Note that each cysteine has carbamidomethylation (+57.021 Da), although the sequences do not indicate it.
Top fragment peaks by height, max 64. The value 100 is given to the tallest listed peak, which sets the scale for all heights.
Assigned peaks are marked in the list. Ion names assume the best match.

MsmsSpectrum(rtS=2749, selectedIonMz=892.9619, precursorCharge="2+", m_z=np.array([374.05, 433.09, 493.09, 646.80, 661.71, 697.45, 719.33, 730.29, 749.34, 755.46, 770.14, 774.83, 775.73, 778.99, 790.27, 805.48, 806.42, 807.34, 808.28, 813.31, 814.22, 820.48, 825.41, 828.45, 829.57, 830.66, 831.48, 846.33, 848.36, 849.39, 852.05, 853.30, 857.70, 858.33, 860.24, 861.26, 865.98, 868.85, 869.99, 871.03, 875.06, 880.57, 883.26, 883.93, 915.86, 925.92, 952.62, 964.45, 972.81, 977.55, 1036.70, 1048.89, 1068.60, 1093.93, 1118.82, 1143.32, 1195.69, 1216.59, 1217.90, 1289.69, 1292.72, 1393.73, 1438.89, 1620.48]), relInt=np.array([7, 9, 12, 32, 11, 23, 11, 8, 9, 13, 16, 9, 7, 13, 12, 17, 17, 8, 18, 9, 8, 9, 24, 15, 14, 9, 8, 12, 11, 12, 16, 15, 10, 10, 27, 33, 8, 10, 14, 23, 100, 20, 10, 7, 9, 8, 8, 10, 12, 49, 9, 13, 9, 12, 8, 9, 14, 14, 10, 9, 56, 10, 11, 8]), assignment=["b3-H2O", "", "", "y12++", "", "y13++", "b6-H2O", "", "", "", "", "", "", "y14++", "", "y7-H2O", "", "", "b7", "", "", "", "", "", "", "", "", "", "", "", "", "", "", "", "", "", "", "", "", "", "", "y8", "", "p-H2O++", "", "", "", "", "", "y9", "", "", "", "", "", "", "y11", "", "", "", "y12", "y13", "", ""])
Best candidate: [Formyl]-VTYTPM[Oxidation]APGSYLISIK
Conf.: 80%

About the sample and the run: Derived from Homo sapiens. Sample conditions: material: cells; genotype: Flag-p62 K264Q (acetylation-mimic) expression; treatment: pull-down bait Flag-p62-K264Q; extract: Flag-M2 affinity purification. Digested with trypsin. The peptide ions were fragmented by CID; the mass spectrometer was LTQ Orbitrap Elite. Fragments were measured at unit resolution, so match them within 0.5 m/z.